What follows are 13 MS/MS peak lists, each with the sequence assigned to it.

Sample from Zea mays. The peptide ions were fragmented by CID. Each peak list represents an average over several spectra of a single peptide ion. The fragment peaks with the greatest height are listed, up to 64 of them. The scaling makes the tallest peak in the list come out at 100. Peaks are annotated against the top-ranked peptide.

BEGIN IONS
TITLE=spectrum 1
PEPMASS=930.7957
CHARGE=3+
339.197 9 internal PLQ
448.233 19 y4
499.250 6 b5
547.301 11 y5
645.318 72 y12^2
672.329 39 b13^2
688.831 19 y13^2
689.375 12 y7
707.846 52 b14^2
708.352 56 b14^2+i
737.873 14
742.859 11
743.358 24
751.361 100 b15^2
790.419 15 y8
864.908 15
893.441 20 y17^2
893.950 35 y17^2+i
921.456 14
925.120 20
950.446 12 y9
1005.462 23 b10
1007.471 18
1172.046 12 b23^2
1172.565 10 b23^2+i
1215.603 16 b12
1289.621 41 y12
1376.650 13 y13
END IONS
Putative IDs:
- TRPGSFSQGSPLQASPELC[+57.0215]TAAVTEAK: 90%

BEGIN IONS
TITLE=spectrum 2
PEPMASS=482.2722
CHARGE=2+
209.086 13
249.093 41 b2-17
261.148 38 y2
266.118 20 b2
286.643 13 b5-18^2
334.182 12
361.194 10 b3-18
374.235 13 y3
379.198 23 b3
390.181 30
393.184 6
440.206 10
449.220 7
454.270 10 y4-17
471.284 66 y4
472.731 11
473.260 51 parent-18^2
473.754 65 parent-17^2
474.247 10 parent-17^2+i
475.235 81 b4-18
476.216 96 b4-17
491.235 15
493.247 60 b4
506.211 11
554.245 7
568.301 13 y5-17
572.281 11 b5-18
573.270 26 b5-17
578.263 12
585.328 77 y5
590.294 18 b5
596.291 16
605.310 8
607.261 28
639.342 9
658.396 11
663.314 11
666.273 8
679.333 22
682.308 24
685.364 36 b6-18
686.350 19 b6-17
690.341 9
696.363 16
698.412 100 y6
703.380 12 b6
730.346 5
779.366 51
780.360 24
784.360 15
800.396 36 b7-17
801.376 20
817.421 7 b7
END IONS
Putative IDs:
- QHINPINK: 99%

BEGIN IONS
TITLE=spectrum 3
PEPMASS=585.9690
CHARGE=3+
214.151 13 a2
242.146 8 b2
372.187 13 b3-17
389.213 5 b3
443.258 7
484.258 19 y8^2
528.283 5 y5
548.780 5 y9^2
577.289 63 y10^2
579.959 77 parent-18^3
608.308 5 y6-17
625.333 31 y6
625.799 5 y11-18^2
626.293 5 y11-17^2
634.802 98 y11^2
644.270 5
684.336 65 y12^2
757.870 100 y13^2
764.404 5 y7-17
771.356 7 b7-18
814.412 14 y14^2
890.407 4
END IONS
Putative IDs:
- QLFVDGEWRPPAQGR: 99%

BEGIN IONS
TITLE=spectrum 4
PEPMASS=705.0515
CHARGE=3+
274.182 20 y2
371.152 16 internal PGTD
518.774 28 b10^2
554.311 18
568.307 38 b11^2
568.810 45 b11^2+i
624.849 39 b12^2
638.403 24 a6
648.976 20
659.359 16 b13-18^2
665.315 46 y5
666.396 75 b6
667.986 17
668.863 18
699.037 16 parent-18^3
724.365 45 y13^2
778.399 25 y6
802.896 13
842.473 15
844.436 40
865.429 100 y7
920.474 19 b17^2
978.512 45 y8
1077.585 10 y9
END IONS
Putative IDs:
- RGQKPVPGTDVISLFEDVR: 90%

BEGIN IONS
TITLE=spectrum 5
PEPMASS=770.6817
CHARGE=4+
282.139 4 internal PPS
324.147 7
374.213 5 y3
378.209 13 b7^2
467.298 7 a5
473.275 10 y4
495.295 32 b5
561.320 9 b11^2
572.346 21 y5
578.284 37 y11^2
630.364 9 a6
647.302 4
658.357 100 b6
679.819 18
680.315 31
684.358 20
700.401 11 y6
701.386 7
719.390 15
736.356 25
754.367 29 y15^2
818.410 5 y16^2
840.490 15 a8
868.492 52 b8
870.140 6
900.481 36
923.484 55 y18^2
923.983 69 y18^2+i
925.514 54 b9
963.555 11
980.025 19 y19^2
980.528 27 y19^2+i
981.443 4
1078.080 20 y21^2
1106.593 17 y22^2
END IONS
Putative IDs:
- RAPAVYPIGPVLPLKPPSAPGDGEQVVAQR: 90%

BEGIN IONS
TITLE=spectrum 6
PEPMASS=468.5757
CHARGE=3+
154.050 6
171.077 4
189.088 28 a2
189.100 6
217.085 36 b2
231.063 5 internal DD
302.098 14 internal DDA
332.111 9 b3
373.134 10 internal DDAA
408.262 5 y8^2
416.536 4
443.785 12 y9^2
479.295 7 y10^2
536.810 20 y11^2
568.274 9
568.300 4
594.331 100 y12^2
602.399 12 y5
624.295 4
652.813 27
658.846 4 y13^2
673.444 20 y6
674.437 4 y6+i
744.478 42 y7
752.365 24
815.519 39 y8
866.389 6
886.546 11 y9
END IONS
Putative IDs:
- SEDDAAAAALRVSK: 99%

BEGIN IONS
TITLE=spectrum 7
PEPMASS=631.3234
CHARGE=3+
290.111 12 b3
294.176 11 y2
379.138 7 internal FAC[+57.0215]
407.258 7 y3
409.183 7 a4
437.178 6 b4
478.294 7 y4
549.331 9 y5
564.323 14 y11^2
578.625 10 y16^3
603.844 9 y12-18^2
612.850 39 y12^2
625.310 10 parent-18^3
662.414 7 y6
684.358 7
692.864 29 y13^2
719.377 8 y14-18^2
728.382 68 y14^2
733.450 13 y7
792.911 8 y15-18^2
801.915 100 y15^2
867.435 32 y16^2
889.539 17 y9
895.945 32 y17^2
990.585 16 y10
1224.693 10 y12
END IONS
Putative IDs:
- TGMFAC[+57.0215]PHTGVALAALFK: 99%

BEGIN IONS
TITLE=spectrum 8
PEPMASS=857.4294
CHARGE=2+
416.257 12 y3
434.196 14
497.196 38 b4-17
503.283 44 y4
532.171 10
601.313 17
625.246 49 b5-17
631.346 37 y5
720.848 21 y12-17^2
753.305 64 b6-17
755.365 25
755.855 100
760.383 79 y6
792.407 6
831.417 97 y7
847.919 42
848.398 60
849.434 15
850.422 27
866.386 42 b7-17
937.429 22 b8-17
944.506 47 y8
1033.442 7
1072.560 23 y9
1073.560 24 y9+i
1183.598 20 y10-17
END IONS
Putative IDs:
- QQEQQQLAEQSQLR: 99%

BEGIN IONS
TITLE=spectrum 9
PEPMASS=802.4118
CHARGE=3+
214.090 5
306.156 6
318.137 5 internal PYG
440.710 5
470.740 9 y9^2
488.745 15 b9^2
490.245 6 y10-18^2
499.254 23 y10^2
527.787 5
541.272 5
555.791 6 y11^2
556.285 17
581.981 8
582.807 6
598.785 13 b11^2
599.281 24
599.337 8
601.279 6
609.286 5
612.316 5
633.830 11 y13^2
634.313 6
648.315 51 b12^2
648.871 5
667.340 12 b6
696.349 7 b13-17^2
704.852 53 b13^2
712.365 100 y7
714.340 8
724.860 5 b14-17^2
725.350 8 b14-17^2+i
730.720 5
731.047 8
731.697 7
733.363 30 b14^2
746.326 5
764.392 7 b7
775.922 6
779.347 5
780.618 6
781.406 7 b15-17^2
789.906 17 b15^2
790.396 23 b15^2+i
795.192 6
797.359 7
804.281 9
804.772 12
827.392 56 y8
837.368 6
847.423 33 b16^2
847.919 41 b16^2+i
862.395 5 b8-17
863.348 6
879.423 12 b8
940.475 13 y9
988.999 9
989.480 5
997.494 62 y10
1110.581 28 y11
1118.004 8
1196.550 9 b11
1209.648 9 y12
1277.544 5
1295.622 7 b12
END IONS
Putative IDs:
- RLPN[+0.9840]GQPDPYGVLGLDPANPASR: 90%
- RLPNGQ[+0.9840]PDPYGVLGLDPANPASR: 5%
The doubt is over which residue is modified.

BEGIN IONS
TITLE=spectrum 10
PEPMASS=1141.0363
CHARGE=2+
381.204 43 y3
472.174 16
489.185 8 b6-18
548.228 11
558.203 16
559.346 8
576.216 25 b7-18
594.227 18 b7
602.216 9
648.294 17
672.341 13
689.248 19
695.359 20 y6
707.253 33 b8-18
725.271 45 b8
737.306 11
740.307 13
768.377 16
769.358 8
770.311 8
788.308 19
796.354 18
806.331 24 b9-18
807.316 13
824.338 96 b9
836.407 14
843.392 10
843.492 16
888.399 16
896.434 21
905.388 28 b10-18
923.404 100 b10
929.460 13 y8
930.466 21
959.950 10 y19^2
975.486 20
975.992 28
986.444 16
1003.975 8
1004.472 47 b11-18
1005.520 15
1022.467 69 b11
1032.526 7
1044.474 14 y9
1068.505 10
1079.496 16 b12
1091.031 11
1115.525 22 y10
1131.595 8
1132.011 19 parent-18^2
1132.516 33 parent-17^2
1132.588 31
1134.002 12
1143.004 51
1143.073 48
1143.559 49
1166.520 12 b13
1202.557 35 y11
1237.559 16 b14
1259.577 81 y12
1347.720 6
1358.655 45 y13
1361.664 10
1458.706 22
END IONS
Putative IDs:
- SSTSGSSMVVVGSADSFNSIFSK: 99%

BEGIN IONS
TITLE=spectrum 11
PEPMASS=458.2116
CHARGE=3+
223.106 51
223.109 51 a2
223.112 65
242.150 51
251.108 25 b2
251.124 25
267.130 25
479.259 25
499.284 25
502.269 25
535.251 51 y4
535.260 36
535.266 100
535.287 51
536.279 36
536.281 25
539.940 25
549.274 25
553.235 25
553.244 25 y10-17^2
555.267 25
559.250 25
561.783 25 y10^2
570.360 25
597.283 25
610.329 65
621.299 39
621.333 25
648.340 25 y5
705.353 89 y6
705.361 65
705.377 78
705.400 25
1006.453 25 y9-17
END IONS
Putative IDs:
- SYVNGM[+15.9949]GIDWSK: 90%

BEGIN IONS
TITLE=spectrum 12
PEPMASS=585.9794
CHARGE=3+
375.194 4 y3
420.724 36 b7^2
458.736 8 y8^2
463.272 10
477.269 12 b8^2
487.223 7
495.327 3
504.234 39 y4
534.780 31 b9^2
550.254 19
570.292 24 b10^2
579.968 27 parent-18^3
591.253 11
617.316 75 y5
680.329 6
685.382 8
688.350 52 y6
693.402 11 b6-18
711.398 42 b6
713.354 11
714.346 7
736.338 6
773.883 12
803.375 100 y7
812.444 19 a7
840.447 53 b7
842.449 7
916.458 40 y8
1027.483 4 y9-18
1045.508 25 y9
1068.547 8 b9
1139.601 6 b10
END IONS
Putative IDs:
- RKPSLEEIDALEEAR: 99%

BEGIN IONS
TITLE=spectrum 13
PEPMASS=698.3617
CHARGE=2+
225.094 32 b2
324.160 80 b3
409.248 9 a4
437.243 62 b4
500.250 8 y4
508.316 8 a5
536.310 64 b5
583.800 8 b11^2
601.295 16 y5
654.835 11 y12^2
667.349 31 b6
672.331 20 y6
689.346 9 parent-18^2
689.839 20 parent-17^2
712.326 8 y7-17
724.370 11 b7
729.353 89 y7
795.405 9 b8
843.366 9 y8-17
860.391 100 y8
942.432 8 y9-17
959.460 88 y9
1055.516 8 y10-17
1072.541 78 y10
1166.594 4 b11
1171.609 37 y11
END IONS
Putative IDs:
- SHVIVMGATNRPN: 99%